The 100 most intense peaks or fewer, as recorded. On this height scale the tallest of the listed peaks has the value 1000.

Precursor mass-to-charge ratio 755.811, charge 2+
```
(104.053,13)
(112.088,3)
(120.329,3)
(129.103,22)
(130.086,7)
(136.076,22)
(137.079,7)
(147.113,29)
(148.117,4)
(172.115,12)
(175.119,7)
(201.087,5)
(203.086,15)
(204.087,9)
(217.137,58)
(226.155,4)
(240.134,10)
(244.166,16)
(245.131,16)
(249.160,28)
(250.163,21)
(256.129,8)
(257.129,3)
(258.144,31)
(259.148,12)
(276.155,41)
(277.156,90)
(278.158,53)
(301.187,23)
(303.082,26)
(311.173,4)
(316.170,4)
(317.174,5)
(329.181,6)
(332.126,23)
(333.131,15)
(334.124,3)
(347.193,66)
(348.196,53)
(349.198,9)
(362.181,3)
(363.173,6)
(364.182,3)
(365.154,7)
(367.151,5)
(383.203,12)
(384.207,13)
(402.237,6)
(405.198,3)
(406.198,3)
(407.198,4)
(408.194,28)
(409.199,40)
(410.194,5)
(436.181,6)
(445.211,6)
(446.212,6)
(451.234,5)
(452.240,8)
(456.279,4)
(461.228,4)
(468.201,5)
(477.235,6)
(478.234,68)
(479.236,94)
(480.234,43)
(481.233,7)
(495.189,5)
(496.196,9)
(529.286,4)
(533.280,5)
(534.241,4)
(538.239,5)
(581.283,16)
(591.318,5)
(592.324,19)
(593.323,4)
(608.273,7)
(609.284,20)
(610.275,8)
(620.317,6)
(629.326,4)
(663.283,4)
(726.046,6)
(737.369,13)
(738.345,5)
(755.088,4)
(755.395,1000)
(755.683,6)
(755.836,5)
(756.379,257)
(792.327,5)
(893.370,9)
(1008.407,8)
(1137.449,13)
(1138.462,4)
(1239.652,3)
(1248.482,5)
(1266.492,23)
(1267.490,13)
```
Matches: {"MIEEDTEEEEEK": "99%"}
PTMs: none
Elemental formula: C60H95N13O30S
Monoisotopic mass: 1509.6028 Da
Explained intensity: 12%
Bonds covered: 10 of 11
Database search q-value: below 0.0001
Neutral mass: 1509.607 Da
Fragment matches: 147.113 -> y1 | 276.155 -> y2 | 405.198 -> y3 | 534.241 -> y4 | 663.283 -> y5 | 792.327 -> y6 | 893.370 -> y7 | 1008.407 -> y8 | 1137.449 -> y9 | 1266.492 -> y10 | 245.131 -> b2 | 129.103 -> y1-H2O | 130.086 -> y1-NH3 | 258.144 -> y2-H2O | 496.196 -> y8-NH3++ | 1248.482 -> y10-H2O | 217.137 -> a2 | 104.053 -> Imm-M | 148.117 -> y1 isotope | 259.148 -> y2-H2O isotope | 1138.462 -> y9 isotope | 1267.490 -> y10 isotope

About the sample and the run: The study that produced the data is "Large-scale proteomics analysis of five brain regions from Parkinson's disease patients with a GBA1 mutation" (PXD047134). The sample was sourced from Homo sapiens. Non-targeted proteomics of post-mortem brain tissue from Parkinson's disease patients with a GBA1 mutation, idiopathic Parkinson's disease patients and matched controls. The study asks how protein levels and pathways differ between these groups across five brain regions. Experimental condition: material: brain tissue; clinical group: idiopathic Parkinson's disease. Enzyme used for proteolysis: trypsin. These are HCD spectra acquired on Q Exactive HF.